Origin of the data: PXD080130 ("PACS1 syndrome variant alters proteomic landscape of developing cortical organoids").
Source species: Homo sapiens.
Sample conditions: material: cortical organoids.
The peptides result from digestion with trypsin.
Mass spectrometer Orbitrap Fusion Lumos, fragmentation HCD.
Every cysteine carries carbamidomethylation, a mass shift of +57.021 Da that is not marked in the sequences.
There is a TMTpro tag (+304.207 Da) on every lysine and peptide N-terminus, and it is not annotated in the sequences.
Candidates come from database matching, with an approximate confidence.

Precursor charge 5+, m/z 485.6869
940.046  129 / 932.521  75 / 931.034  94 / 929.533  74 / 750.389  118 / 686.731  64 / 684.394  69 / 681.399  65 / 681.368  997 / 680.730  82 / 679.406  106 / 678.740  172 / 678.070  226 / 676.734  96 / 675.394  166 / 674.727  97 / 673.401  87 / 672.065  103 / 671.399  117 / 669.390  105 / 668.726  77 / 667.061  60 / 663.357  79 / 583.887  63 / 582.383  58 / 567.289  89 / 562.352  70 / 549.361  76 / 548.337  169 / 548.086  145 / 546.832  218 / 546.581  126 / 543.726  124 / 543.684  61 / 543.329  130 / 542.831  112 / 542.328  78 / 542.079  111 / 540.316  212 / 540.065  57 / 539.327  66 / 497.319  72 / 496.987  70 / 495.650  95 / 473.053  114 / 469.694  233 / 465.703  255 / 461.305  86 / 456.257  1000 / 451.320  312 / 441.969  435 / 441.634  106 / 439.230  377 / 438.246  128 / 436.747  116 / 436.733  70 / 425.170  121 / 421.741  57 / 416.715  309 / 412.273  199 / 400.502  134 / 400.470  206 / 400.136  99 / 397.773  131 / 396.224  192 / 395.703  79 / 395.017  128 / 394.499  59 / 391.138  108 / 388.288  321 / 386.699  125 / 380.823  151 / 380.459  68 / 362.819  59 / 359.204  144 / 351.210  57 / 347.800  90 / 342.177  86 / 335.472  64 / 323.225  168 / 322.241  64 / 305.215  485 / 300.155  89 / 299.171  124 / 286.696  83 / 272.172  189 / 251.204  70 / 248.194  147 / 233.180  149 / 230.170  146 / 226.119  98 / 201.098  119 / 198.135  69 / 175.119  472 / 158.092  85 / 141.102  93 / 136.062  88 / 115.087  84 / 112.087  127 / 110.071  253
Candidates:
#1 GKPKPRS[Phospho]PQPPSR (near certain)
Modifications: phosphorylation on S7; Elemental formula: C86[13C]21H182N25[15N]6O29P; Precursor mass error: -0.1 ppm; Share of listed intensity explained: 32%; Bonds covered: 6 of 12; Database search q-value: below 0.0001; Source protein: Zinc finger CCCH domain-containing protein 18 (ZC3H18, Q86VM9); Organism: Homo sapiens; Observed mass: 2423.398 Da
Identified fragments: R-NH3 immonium at 112.09 | y1-NH3 at 158.09 | y1 at 175.12 | whole tag at 305.22 | y3-NH3 at 342.18 | y3 at 359.20 | b2++ at 397.77 | y4-H2O at 438.25 | y4-NH3 at 439.23 | b4+++ at 441.97 | y4 at 456.26 | y5-NH3 at 567.29 | y6-H2O at 663.36 | y6 at 681.37 | y7-H3PO4 at 750.39